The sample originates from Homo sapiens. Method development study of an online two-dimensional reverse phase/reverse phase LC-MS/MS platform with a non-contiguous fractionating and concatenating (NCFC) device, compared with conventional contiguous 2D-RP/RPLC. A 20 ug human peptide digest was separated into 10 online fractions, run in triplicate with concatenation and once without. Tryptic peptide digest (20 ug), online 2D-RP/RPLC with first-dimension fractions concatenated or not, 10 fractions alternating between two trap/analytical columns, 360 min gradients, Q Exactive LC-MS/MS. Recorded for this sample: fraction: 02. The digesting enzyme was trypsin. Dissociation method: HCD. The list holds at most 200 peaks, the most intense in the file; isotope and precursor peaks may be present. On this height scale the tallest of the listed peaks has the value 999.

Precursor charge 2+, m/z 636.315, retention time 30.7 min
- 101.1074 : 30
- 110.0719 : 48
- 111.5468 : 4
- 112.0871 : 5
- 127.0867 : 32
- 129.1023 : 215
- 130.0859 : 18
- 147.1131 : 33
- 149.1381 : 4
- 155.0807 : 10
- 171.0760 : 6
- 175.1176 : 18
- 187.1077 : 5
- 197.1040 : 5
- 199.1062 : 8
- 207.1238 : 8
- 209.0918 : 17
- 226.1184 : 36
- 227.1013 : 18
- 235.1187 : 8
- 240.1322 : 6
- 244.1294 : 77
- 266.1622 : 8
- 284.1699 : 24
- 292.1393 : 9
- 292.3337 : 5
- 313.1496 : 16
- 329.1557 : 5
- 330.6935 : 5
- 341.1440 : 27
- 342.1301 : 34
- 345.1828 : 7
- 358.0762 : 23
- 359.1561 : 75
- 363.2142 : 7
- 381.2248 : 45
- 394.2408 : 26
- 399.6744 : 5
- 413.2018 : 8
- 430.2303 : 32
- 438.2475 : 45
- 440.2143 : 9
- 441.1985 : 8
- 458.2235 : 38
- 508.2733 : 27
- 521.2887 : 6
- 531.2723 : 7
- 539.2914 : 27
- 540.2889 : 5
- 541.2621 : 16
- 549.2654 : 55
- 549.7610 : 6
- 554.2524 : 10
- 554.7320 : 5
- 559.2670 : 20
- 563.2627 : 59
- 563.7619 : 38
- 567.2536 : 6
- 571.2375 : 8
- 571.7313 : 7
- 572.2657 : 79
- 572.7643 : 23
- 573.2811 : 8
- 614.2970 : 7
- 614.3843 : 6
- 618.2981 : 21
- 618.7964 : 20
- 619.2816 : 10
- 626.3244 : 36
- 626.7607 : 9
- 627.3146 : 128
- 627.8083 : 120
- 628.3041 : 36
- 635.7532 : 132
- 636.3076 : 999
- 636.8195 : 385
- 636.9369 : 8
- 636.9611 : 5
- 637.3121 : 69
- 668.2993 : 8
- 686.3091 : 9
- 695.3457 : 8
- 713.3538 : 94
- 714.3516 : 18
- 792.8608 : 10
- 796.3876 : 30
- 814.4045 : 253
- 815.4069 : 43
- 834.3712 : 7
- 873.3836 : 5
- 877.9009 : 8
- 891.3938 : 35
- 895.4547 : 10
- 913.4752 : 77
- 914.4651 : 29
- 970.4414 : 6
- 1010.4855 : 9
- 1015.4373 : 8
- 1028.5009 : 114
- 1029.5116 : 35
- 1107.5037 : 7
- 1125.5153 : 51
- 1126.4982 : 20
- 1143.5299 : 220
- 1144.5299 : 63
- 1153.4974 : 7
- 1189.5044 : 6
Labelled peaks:
147.1131 → y1 +K
284.1699 → y2 +H
381.2248 → y3 +P
438.2475 → y4 +G
539.2914 → y5 +T
626.3244 → y6 +S
713.3538 → y7 +S
814.4045 → y8 +T
913.4752 → y9 +V
1028.5009 → y10 +D
1143.5299 → y11 +D
572.2657 → y11++
244.1294 → b2 +KD
359.1561 → b3 +D
458.2235 → b4 +V
559.2670 → b5 +T
834.3712 → b8 +SST
891.3938 → b9 +G
1125.5153 → b11 +PH
563.2627 → b11++
129.1023 → y1-H2O
130.0859 → y1-NH3
266.1622 → y2-H2O
363.2142 → y3-H2O
521.2887 → y5-H2O
695.3457 → y7-H2O
796.3876 → y8-H2O
895.4547 → y9-H2O
1010.4855 → y10-H2O
1126.4982 → y11-NH3
226.1184 → b2-H2O
227.1013 → b2-NH3
341.1440 → b3-H2O
342.1301 → b3-NH3
440.2143 → b4-H2O
441.1985 → b4-NH3
541.2621 → b5-H2O
873.3836 → b9-H2O
970.4414 → b10-H2O
1107.5037 → b11-H2O
554.2524 → b11-H2O++
101.1074 → a1
430.2303 → a4
627.3146 → precursor-H2O++
627.8083 → precursor-NH3++
127.0867 → GP-CO internal
155.0807 → GP internal
207.1238 → PH-CO internal
235.1187 → PH internal
292.1393 → GPH internal
110.0719 → imm H
563.7619 → b11++ 13C
572.7643 → y11++ 13C
628.3041 → precursor-NH3++ 13C
714.3516 → y7 13C
815.4069 → y8 13C
1029.5116 → y10 13C
1144.5299 → y11 13C
Best candidate: KDDVTSSTGPHK (99%)
Modifications: none
Chemical formula: C52H86N16O21
Monoisotopic mass: 1270.6153 Da
Explained intensity: 56%
Bond coverage: 11 of 11
From protein: FK506-binding protein 15 (FKBP15, Q5T1M5)
Taxon: Homo sapiens
Order taken from the database: none